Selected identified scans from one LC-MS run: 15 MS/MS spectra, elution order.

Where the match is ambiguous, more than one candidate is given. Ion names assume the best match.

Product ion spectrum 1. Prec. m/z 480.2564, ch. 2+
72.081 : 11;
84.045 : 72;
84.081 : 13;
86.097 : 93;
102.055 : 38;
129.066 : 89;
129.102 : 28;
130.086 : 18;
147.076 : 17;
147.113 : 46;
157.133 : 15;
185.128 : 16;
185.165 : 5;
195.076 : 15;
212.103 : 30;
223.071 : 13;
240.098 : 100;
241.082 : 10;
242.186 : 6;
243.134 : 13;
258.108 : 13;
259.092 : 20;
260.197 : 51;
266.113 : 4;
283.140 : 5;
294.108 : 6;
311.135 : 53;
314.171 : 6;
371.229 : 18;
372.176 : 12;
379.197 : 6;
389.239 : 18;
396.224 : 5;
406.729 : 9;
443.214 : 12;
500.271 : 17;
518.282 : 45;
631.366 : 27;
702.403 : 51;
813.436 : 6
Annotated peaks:
* 147.113 = y1
* 260.197 = y2
* 389.239 = y3
* 518.282 = y4
* 631.366 = y5
* 702.403 = y6
* 258.108 = b2
* 129.102 = y1-H2O
* 130.086 = y1-NH3
* 242.186 = y2-H2O
* 371.229 = y3-H2O
* 500.271 = y4-H2O
* 813.436 = y7-NH3
* 406.729 = y7-H2O++
* 240.098 = b2-H2O
* 241.082 = b2-NH3
* 311.135 = b3-H2O
* 102.055 = a1
* 157.133 = int. AL-CO
* 185.128 = int. AL
* 243.134 = int. LE
* 259.092 = int. EE
* 314.171 = int. ALE
* 372.176 = int. LEE
* 443.214 = int. ALEE
* 84.045 = imm. E-H2O
* 84.081 = imm. K-NH3
* 86.097 = imm. L/I
Best match: EQALEELK
Reliability: firm, 99%

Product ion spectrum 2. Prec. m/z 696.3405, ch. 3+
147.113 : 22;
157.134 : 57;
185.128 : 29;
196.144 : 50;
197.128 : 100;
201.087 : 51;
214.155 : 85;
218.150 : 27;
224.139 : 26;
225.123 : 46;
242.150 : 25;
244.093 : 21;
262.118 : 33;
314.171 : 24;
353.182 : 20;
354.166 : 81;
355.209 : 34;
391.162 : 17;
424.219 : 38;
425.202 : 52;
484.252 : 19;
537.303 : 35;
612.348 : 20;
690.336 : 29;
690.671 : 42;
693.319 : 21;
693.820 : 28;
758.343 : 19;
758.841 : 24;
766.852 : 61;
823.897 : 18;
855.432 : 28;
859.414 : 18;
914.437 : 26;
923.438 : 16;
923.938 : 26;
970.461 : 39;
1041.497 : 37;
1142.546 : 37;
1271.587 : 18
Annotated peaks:
* 147.113 = y1
* 218.150 = y2
* 355.209 = y3
* 484.252 = y4
* 612.348 = y5
* 855.432 = y7
* 970.461 = y8
* 1041.497 = y9
* 1142.546 = y10
* 1271.587 = y11
* 693.319 = y12++
* 766.852 = y13++
* 923.438 = y16++
* 242.150 = b2
* 758.343 = y13-NH3++
* 914.437 = y16-H2O++
* 224.139 = b2-H2O
* 225.123 = b2-NH3
* 353.182 = b3-H2O
* 354.166 = b3-NH3
* 424.219 = b4-H2O
* 425.202 = b4-NH3
* 537.303 = b5-H2O
* 214.155 = a2
* 690.336 = precursor-H2O+++
* 690.671 = precursor-NH3+++
* 157.134 = int. AI-CO
* 185.128 = int. AI
* 201.087 = int. EA
* 244.093 = int. NE
* 262.118 = int. FN
* 314.171 = int. IEA
* 391.162 = int. FNE
* 693.820 = y12++ isotope
* 758.841 = y13-NH3++ isotope
* 923.938 = y16++ isotope
Best match: QIEAIFNETADNEKEHAK
Reliability: firm, 99%

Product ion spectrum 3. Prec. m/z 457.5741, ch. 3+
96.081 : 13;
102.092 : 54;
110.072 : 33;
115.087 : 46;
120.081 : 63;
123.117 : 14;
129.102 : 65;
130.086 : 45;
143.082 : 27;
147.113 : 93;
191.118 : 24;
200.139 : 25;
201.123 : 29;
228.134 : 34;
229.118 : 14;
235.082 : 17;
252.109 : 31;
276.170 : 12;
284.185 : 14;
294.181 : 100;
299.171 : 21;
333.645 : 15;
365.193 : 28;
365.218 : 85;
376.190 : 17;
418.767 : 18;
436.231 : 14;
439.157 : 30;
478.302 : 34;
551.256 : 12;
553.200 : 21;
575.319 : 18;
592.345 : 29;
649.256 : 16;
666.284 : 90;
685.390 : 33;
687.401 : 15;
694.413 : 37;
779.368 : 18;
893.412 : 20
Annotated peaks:
* 147.113 = y1
* 294.181 = y2
* 365.218 = y3
* 478.302 = y4
* 592.345 = y5
* 228.134 = b2
* 365.193 = b3
* 436.231 = b4
* 551.256 = b5
* 666.284 = b6
* 333.645 = b6++
* 779.368 = b7
* 893.412 = b8
* 129.102 = y1-H2O
* 130.086 = y1-NH3
* 276.170 = y2-H2O
* 575.319 = y5-NH3
* 649.256 = b6-NH3
* 200.139 = a2
* 201.123 = int. DL-CO
* 229.118 = int. DL
* 252.109 = int. NH
* 299.171 = int. NIA
* 439.157 = int. HADD
* 110.072 = imm. H
* 120.081 = imm. F
Best match: INHADDLNIAFK
Reliability: firm, 99%

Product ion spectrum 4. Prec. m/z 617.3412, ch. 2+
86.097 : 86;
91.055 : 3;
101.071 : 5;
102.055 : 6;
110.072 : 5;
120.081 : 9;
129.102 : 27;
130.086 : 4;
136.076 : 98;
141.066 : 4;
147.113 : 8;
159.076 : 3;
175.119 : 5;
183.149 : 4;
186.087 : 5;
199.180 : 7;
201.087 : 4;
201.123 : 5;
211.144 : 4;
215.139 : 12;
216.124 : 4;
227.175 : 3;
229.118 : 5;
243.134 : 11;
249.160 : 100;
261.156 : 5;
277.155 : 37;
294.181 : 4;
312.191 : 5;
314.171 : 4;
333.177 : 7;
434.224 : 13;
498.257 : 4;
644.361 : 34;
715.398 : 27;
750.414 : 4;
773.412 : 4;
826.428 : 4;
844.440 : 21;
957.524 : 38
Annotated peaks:
* 147.113 = y1
* 333.177 = y3
* 434.224 = y4
* 644.361 = y6
* 715.398 = y7
* 844.440 = y8
* 957.524 = y9
* 277.155 = b2
* 129.102 = y1-H2O
* 130.086 = y1-NH3
* 314.171 = y6-NH3++
* 826.428 = y8-H2O
* 249.160 = a2
* 141.066 = int. TG-H2O
* 159.076 = int. TG
* 183.149 = int. PL-CO
* 199.180 = int. II-CO
* 201.087 = int. EA
* 211.144 = int. PL
* 215.139 = int. LT
* 227.175 = int. II
* 243.134 = int. IE
* 294.181 = int. PLT-H2O
* 312.191 = int. PLT
* 498.257 = int. PLTGE
* 86.097 = imm. L/I
* 102.055 = imm. E
* 136.076 = imm. Y
Best match: YIIEAPLTGEK
Reliability: firm, 99%

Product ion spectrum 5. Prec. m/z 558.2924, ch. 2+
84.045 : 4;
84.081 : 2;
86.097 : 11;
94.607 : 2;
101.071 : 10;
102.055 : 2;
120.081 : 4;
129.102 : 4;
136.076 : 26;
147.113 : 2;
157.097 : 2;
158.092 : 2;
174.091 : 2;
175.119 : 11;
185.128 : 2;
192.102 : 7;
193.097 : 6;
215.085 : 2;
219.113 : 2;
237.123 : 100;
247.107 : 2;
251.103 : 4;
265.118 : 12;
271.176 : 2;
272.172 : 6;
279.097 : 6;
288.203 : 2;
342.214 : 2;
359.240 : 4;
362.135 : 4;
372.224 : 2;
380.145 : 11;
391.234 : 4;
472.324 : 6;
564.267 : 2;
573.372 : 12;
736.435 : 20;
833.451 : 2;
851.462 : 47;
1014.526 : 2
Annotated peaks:
* 175.119 = y1
* 288.203 = y2
* 359.240 = y3
* 472.324 = y4
* 573.372 = y5
* 736.435 = y6
* 851.462 = y7
* 1014.526 = y8
* 265.118 = b2
* 380.145 = b3
* 158.092 = y1-NH3
* 271.176 = y2-NH3
* 342.214 = y3-NH3
* 833.451 = y7-H2O
* 247.107 = b2-H2O
* 362.135 = b3-H2O
* 237.123 = a2
* 185.128 = int. LA
* 251.103 = int. YD-CO
* 279.097 = int. YD
* 86.097 = imm. L/I
* 136.076 = imm. Y
Best match: TYDYTLALR
Reliability: firm, 99%

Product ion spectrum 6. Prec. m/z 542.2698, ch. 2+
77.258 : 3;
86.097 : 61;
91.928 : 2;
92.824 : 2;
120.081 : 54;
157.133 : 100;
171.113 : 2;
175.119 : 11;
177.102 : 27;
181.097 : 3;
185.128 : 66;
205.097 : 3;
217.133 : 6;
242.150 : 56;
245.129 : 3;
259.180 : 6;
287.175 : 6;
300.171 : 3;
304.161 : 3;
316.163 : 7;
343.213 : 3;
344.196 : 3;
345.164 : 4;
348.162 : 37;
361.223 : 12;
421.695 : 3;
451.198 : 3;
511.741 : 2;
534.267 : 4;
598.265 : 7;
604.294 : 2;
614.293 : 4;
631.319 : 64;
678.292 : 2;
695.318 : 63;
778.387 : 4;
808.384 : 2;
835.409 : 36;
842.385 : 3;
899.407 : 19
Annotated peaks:
* 175.119 = y1
* 304.161 = y2
* 451.198 = y3
* 598.265 = y4
* 695.318 = y5
* 348.162 = y5++
* 842.385 = y6
* 421.695 = y6++
* 899.407 = y7
* 185.128 = b2
* 242.150 = b3
* 534.267 = y4-CH4SO
* 631.319 = y5-CH4SO
* 678.292 = y5-NH3
* 316.163 = y5-CH4SO++
* 778.387 = y6-CH4SO
* 835.409 = y7-CH4SO
* 157.133 = a2
* 171.113 = int. LG
* 177.102 = int. GF-CO
* 205.097 = int. GF
* 217.133 = int. FP-CO
* 245.129 = int. FP
* 86.097 = imm. L/I
* 120.081 = imm. F
Best match: ALGFPFM[Oxidation]ER
Reliability: firm, 99%

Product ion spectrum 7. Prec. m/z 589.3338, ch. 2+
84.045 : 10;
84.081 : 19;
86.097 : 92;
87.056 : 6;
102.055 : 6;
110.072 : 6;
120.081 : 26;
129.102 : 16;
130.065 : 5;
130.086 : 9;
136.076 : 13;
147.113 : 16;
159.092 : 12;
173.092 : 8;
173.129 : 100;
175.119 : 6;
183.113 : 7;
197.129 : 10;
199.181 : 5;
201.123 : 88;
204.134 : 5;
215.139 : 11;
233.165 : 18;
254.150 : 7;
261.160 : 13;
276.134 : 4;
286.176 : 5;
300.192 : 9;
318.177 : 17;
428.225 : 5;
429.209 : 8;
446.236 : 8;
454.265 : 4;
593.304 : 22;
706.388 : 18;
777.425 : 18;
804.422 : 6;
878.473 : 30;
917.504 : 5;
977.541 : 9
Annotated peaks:
* 147.113 = y1
* 204.134 = y2
* 318.177 = y3
* 446.236 = y4
* 593.304 = y5
* 706.388 = y6
* 777.425 = y7
* 878.473 = y8
* 977.541 = y9
* 201.123 = b2
* 300.192 = b3
* 129.102 = y1-H2O
* 130.086 = y1-NH3
* 428.225 = y4-H2O
* 429.209 = y4-NH3
* 183.113 = b2-H2O
* 454.265 = b5-H2O
* 173.129 = a2
* 173.092 = int. TA
* 233.165 = int. LF-CO
* 261.160 = int. LF
* 276.134 = int. FQ
* 286.176 = int. TAL
* 84.045 = imm. Q-NH3
* 84.081 = imm. K-NH3
* 86.097 = imm. L/I
* 87.056 = imm. N
* 120.081 = imm. F
Best match: SLVTALFQNGK
Reliability: firm, 99%

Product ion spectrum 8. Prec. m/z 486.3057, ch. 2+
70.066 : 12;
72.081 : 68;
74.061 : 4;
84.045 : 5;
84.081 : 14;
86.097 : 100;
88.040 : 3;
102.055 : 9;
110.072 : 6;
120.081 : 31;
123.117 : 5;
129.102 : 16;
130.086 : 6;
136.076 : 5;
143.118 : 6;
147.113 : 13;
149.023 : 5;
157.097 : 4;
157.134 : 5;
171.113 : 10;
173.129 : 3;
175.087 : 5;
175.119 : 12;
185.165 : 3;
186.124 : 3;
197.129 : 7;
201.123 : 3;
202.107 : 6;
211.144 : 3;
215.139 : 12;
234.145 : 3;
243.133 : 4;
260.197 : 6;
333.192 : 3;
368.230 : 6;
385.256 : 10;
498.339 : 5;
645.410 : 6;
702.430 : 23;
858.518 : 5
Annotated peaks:
* 175.119 = y1
* 385.256 = y3
* 498.339 = y4
* 645.410 = y5
* 702.430 = y6
* 858.518 = y8
* 171.113 = b2
* 368.230 = y3-NH3
* 143.118 = a2
* 129.102 = int. GV-CO
* 157.097 = int. GV
* 211.144 = int. IP
* 70.066 = imm. P
* 72.081 = imm. V
* 86.097 = imm. L/I
* 120.081 = imm. F
Best match: LGVGFIPIR
Reliability: firm, 99%

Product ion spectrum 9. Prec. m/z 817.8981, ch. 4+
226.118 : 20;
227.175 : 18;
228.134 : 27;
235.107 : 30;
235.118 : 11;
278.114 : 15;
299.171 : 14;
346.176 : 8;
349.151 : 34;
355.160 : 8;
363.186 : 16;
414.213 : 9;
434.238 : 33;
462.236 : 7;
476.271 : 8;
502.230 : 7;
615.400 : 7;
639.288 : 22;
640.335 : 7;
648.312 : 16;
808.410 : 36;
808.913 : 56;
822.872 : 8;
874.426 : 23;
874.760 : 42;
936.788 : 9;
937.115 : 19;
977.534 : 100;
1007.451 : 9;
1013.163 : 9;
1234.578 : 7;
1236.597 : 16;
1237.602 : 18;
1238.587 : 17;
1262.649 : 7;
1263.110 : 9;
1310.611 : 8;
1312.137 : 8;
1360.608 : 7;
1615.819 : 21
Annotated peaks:
* 363.186 = y3
* 476.271 = y4
* 977.534 = y8
* 1615.819 = y14
* 808.410 = y14++
* 874.426 = y22+++
* 235.107 = b2
* 349.151 = b4
* 462.236 = b5
* 648.312 = b6
* 1238.587 = b11
* 434.238 = a5
* 226.118 = int. PQ
* 228.134 = int. VQ
* 235.118 = int. PH
* 278.114 = int. YGG
* 355.160 = int. PGAE
* 414.213 = int. VQW
* 502.230 = int. PGAEF
* 639.288 = int. PGAEFH
* 808.913 = y14++ isotope
* 874.760 = y22+++ isotope
Best match: AYGGIWPPHC[Carbamidomethyl]VQWTPGAEFHPQLYLSEK
Reliability: good, 90%

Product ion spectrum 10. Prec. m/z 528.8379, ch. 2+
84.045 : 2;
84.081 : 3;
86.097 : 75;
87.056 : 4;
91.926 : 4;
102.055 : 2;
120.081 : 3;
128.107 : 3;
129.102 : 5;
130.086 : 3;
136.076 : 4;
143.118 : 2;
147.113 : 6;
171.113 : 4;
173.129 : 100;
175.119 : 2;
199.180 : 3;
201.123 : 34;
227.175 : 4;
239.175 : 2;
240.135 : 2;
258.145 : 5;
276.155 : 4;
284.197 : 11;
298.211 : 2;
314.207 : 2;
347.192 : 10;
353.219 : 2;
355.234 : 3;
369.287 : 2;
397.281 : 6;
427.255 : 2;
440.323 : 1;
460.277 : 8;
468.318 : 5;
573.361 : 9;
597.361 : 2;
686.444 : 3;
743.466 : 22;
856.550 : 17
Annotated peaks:
* 147.113 = y1
* 276.155 = y2
* 347.192 = y3
* 460.277 = y4
* 573.361 = y5
* 686.444 = y6
* 743.466 = y7
* 856.550 = y8
* 201.123 = b2
* 314.207 = b3
* 129.102 = y1-H2O
* 130.086 = y1-NH3
* 258.145 = y2-H2O
* 353.219 = b4-H2O
* 173.129 = a2
* 143.118 = int. IG-CO
* 171.113 = int. IG
* 199.180 = int. II-CO
* 227.175 = int. II
* 284.197 = int. IIG
* 298.211 = int. LLA
* 397.281 = int. IIGI
* 427.255 = int. LLAE
* 84.045 = imm. E-H2O
* 84.081 = imm. K-NH3
* 86.097 = imm. L/I
* 102.055 = imm. E
Best match: SIIGILLAEK
Reliability: firm, 99%

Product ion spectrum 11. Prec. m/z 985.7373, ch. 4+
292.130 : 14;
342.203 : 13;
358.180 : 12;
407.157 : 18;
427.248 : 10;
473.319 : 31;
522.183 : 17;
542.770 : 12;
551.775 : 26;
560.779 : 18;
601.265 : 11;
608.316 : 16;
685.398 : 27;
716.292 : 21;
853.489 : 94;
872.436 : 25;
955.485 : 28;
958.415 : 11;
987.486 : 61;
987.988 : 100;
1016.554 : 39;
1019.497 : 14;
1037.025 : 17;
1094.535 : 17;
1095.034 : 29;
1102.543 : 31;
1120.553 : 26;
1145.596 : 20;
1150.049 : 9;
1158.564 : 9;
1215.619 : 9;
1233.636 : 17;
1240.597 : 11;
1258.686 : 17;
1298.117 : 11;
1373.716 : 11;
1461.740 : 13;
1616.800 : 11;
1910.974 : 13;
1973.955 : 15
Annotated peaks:
* 473.319 = y4
* 685.398 = y6
* 853.489 = y8
* 427.248 = y8++
* 1016.554 = y9
* 1145.596 = y10
* 1258.686 = y11
* 1373.716 = y12
* 1616.800 = y14
* 1973.955 = y17
* 987.486 = y17++
* 1037.025 = y18++
* 1094.535 = y19++
* 1158.564 = y20++
* 342.203 = b3
* 872.436 = b8
* 1019.497 = b9
* 1120.553 = b10
* 560.779 = b10++
* 1233.636 = b11
* 1461.740 = b13
* 955.485 = y17-CH4SO++
* 1150.049 = y20-NH3++
* 1102.543 = b10-H2O
* 551.775 = b10-H2O++
* 1215.619 = b11-H2O
* 608.316 = b11-H2O++
* 292.130 = int. YQ
* 358.180 = int. PLM[Oxidation]
* 407.157 = int. DYQ
* 522.183 = int. DYQD
* 601.265 = int. PLM[Oxidation]NE
* 716.292 = int. PLM[Oxidation]NED
* 987.988 = y17++ isotope
* 1095.034 = y19++ isotope
Best match: EIVKDTADFTLLDYQDVPLM[Oxidation]NEDIEYPAPDAVKR
Reliability: firm, 99%

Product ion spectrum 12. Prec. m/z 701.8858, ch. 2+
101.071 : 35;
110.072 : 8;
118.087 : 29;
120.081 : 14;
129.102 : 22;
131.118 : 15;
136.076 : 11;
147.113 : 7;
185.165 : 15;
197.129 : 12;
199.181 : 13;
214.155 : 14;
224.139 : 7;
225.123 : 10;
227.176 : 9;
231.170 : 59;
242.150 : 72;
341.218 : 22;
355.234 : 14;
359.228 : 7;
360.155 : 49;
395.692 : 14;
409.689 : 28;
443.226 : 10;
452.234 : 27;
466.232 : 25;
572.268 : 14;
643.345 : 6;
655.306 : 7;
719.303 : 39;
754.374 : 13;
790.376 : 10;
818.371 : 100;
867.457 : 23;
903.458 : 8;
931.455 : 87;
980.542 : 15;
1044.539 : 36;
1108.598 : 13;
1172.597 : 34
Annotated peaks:
* 118.087 = y1
* 231.170 = y2
* 359.228 = y3
* 443.226 = b5
* 572.268 = b6
* 719.303 = b7
* 360.155 = b7++
* 818.371 = b8
* 409.689 = b8++
* 931.455 = b9
* 466.232 = b9++
* 1044.539 = b10
* 1172.597 = b11
* 643.345 = b12++
* 341.218 = y3-H2O
* 655.306 = b7-CH4SO
* 754.374 = b8-CH4SO
* 867.457 = b9-CH4SO
* 980.542 = b10-CH4SO
* 1108.598 = b11-CH4SO
* 790.376 = a8
* 903.458 = a9
* 199.181 = int. IL-CO
* 214.155 = int. LQ-CO
* 227.176 = int. IL
* 242.150 = int. LQ
* 355.234 = int. ILQ
* 101.071 = imm. Q
Best match: KGDAAEM[Oxidation]VILQLV
Reliability: firm, 99%

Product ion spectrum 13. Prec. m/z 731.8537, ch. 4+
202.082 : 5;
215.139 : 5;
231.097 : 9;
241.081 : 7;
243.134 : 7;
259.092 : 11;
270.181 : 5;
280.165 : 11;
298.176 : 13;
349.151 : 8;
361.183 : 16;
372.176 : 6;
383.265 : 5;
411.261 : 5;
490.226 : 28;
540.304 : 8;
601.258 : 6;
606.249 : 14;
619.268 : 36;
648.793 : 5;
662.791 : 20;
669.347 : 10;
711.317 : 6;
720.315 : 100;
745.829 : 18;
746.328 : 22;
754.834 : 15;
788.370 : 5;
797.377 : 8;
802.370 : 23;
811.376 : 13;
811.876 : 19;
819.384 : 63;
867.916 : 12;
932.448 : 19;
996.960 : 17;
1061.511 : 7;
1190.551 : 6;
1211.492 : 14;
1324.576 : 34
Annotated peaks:
* 361.183 = y3
* 490.226 = y4
* 619.268 = y5
* 720.315 = y6
* 819.384 = y7
* 1061.511 = y9
* 1190.551 = y10
* 202.082 = b2
* 349.151 = b3
* 1211.492 = b9
* 606.249 = b9++
* 1324.576 = b10
* 662.791 = b10++
* 711.317 = b11++
* 754.834 = b12++
* 811.376 = b13++
* 867.916 = b14++
* 996.960 = b16++
* 601.258 = y5-H2O
* 745.829 = b12-H2O++
* 215.139 = int. IE-CO
* 231.097 = int. TE
* 241.081 = int. EE-H2O
* 243.134 = int. IE
* 259.092 = int. EE
* 280.165 = int. IPS-H2O
* 298.176 = int. IPS
* 372.176 = int. IEE
* 411.261 = int. IPSL
* 540.304 = int. PSLIE
* 669.347 = int. PSLIEE
* 746.328 = b12-H2O++ isotope
* 811.876 = b13++ isotope
Best match: NSFYYHFHDIPSLIEEIVTEEADR
Reliability: firm, 99%

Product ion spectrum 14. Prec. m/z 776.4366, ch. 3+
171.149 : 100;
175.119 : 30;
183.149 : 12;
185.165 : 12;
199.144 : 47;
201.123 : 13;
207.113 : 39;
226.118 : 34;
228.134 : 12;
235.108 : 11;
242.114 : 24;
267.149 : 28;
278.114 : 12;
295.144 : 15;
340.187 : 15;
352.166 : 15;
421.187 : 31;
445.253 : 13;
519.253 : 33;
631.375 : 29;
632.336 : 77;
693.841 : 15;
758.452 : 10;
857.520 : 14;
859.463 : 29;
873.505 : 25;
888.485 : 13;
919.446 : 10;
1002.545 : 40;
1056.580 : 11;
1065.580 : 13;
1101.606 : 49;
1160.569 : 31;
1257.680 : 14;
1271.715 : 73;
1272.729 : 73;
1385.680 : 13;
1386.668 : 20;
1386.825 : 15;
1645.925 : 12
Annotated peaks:
* 631.375 = y5
* 873.505 = y7
* 1002.545 = y8
* 1101.606 = y9
* 1271.715 = y11
* 1645.925 = y14
* 199.144 = b2
* 1056.580 = b10
* 171.149 = a2
* 242.114 = int. SGP
* 340.187 = int. PLE
* 1272.729 = y11 isotope
Best match: VVSGPLENFIGIVEEINLEKK
Reliability: good, 90%

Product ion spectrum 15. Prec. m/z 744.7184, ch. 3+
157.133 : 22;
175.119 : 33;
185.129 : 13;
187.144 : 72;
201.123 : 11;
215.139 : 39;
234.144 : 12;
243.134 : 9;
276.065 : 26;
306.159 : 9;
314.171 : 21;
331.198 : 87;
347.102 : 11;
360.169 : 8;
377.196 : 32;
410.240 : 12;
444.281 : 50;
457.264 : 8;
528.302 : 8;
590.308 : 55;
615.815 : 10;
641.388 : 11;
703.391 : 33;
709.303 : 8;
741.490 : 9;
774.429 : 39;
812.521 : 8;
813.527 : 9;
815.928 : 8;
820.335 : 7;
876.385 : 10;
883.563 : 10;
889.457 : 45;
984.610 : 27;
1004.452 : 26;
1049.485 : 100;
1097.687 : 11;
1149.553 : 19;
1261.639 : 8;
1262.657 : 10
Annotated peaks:
* 175.119 = y1
* 306.159 = y2
* 377.196 = y3
* 590.308 = y5
* 703.391 = y6
* 774.429 = y7
* 889.457 = y8
* 1049.485 = y9
* 1261.639 = y11
* 215.139 = b2
* 457.264 = b4
* 528.302 = b5
* 641.388 = b6
* 360.169 = y3-NH3
* 187.144 = a2
* 157.133 = int. AL-CO
* 185.129 = int. AL
* 243.134 = int. LE
* 276.065 = int. C[Carbamidomethyl]D
* 314.171 = int. LEA
* 347.102 = int. C[Carbamidomethyl]DA
Best match: TILEALNTDLVC[Carbamidomethyl]DAINVAMR
Reliability: firm, 99%

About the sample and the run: Experimental condition: organism: SEM1b microbial consortium (Ruminiclostridium thermocellum, Coprothermobacter proteolyticus, Methanothermobacter thermautotrophicus and others); material: cells from culture; medium: spruce cellulose medium; time: 13 h. The peptides come from proteins digested with trypsin. The measurements used Q Exactive as the mass spectrometer and HCD for fragmentation.